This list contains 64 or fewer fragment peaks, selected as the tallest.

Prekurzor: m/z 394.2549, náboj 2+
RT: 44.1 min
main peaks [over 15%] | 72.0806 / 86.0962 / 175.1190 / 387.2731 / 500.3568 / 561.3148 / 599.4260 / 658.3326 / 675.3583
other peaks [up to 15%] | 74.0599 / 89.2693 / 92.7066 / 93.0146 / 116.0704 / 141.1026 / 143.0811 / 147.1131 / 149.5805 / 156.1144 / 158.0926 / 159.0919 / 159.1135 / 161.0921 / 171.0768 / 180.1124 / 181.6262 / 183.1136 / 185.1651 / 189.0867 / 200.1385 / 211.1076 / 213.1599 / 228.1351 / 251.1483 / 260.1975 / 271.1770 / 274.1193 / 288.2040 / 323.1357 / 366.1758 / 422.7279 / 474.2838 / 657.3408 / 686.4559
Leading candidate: TSVIVLR (99%)
Precursor mass error: -1.4 ppm | Bond coverage: 6 of 6 | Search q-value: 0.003 | Order not shown by the fragments: none
Peak annotations: 175.12 is y1, 288.20 is y2, 387.27 is y3, 500.36 is y4, 599.43 is y5, 686.46 is y6, 189.09 is b2, 158.09 is y1-NH3, 271.18 is y2-NH3, 171.08 is b2-H2O, 74.06 is a1, 161.09 is a2, 185.17 is internal VI-CO, 213.16 is internal VI, 72.08 is immonium V, 86.10 is immonium L/I

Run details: The origin of the sample is Arabidopsis thaliana. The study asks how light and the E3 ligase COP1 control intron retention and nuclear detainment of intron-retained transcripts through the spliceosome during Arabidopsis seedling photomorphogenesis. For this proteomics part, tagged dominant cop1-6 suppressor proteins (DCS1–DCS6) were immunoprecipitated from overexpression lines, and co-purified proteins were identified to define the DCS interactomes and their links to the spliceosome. Sample conditions: genotype: DCS3 overexpression (HA tag); treatment: immunoprecipitation bait DCS3 (HA tag). The protease used was trypsin. The instrument was Orbitrap Fusion, and the fragmentation method was HCD.